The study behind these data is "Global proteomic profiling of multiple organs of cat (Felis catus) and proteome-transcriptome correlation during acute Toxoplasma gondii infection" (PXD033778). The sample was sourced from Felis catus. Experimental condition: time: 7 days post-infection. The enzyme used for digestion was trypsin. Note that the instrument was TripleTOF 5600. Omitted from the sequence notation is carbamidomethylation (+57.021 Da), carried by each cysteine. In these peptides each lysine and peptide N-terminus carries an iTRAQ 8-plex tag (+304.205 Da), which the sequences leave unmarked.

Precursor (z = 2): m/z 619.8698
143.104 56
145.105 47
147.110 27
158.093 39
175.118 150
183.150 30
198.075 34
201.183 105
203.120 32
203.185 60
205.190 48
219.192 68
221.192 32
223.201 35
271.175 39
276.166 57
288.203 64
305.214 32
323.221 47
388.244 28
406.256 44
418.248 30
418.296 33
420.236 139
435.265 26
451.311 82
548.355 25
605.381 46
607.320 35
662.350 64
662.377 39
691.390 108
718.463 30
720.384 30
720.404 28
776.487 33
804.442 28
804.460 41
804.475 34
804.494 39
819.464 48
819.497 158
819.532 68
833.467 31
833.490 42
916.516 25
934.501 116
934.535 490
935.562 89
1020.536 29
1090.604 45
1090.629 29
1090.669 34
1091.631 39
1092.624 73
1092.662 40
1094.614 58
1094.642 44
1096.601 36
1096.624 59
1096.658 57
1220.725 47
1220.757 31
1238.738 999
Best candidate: DTLGLFLR (almost certain)
PTMs: only the fixed ones | Molecular formula: C50[13C]7H95N14[15N]O15 | Error: -7.0 ppm | Cleavages seen: 7 of 7 | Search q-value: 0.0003
Ions assigned:
158.093,y1-NH3
175.118,y1
271.175,y2-NH3
288.203,y2
305.214,cleaved tag
418.248,y3-NH3
420.236,b1
435.265,y3
548.355,y4
605.381,y5
691.390,b4
718.463,y6
804.475,b5
819.497,y7
1238.738,parent